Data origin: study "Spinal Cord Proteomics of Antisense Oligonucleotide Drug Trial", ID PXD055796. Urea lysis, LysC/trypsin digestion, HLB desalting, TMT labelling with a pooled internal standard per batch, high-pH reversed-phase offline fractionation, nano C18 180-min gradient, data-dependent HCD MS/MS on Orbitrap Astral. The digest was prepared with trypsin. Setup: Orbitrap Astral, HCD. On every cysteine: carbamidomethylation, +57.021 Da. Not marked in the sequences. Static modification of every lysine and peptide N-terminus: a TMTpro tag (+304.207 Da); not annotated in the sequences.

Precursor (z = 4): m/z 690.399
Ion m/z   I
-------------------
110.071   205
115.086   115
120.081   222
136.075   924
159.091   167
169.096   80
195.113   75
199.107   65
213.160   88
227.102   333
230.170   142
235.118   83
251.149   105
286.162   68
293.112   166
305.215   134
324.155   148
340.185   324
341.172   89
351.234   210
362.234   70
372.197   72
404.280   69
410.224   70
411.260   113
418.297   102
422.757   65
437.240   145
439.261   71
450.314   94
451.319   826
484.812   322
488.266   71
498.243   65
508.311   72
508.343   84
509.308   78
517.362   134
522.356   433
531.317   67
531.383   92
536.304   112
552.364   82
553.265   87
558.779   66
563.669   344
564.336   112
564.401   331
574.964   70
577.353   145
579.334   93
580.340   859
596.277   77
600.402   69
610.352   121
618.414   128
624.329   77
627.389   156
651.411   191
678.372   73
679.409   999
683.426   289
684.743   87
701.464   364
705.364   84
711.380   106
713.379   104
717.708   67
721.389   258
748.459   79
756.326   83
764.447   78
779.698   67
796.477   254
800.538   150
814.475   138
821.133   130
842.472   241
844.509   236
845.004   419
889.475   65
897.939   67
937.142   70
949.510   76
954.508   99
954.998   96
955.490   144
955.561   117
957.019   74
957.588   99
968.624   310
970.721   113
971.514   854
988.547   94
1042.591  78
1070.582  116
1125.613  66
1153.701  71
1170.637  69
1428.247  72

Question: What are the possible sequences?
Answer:
  GFAVYEVPPELVGQPAVHLK	secure, 99%

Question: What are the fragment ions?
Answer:
mz,ion
110.071,immonium H
120.081,immonium F
136.075,immonium Y
169.096,int. PA
195.113,int. PP
199.107,int. PE-CO
213.160,int. LV
227.102,int. PE
251.149,int. HL
293.112,int. YE
305.215,intact tag
324.155,int. PPE
340.185,int. PEL
351.234,y3++
362.234,b1
437.240,int. PPEL
451.319,y1
484.812,y6++
509.308,b2
531.317,y12+++
536.304,int. PPELV
563.669,y13+++
564.401,y2
577.353,y8++
580.340,b3
651.411,a4
679.409,b4
683.426,y10++
701.464,y3
796.477,y12++
800.538,y4
814.475,a5
842.472,b5
845.004,y13++
968.624,y6
971.514,b6
1042.591,a7
1070.582,b7
1153.701,y8

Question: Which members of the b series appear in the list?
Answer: b1, b2, b3, b4, b5, b6 and b7.

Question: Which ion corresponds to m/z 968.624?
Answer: At m/z 968.624 the ion is y6, which denotes the last 6 residues (PAVHLK), charge 1+.

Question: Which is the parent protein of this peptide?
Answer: Calpain-1 catalytic subunit (CAPN1, P07384), residues 442 to 461.